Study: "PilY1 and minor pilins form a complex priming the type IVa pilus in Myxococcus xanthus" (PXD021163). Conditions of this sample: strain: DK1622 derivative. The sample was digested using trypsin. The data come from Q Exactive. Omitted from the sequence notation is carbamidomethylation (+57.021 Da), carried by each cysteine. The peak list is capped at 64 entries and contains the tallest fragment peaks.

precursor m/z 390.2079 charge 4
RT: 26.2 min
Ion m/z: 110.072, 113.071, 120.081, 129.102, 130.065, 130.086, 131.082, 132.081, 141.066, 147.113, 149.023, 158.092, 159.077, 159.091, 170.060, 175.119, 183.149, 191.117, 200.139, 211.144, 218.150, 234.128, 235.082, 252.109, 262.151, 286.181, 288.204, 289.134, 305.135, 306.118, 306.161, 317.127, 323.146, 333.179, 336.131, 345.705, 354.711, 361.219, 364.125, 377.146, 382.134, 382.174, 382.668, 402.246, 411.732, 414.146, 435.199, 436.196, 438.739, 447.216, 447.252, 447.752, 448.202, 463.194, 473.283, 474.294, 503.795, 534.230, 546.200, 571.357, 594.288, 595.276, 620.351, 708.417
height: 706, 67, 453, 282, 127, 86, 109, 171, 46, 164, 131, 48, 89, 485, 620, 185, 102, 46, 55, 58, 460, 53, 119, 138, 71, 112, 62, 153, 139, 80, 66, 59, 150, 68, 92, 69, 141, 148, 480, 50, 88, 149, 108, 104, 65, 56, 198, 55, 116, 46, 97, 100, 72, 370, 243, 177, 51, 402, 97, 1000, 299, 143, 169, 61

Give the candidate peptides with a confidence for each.
#1 EDHVALANHPIVSR: firm

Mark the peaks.
- y5, 571.357
- imm. H, 110.072
- b3-18, 364.125
- b5-18, 534.230
- b4-18, 463.194
- y1, 175.119
- ANH internal, 323.146
- y3, 361.219
- y6^2, 354.711
- y8-17^2, 438.739
- y5^2, 286.181
- y8^2 M+1, 447.752
- y8^2, 447.252
- b3, 382.134
- y2, 262.151
- y6-18^2, 345.705
- y7^2, 411.732
- y6, 708.417
- y9^2, 503.795
- y1-17, 158.092

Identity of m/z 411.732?
At m/z 411.732 the ion is y7^2, which denotes the last 7 residues (NHPIVSR), charge 2+.